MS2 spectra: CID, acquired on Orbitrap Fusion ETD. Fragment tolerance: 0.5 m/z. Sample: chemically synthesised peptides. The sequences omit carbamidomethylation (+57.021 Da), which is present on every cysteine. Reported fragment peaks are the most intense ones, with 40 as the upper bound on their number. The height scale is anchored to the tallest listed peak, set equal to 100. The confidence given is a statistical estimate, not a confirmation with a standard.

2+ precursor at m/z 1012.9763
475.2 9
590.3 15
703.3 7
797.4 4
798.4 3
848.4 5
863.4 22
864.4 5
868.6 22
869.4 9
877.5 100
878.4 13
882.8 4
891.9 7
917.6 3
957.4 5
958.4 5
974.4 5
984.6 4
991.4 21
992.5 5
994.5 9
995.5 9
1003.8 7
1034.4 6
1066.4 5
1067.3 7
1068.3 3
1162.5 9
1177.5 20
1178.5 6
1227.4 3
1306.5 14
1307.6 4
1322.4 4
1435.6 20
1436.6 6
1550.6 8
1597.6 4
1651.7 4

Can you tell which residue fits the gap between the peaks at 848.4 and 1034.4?
The spacing comes out at 186.0. That corresponds to tryptophan (W), residue mass 186.1.

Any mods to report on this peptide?
No modification to report.

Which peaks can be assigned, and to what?
863.4  y7
991.4  y8
1435.6  y11 or b11
1177.5  y9
590.3  y5 or b5
1306.5  y10
475.2  y4
1162.5  b9
1550.6  b12
891.9  y14 2+
703.3  y6
1034.4  b8
1178.5  y9 isotope
848.4  b7
864.4  y7 isotope
992.5  y8 isotope
974.4  y8-NH3
1307.6  y10 isotope
1322.4  b10
1651.7  b13
882.8  y14-H2O 2+

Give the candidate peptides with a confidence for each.
* IEFSLEEWQCLDTAQR | 0.99

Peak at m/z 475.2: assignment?
Peak at m/z 475.2, assigned y4: the last 4 residues (TAQR), charge 1+.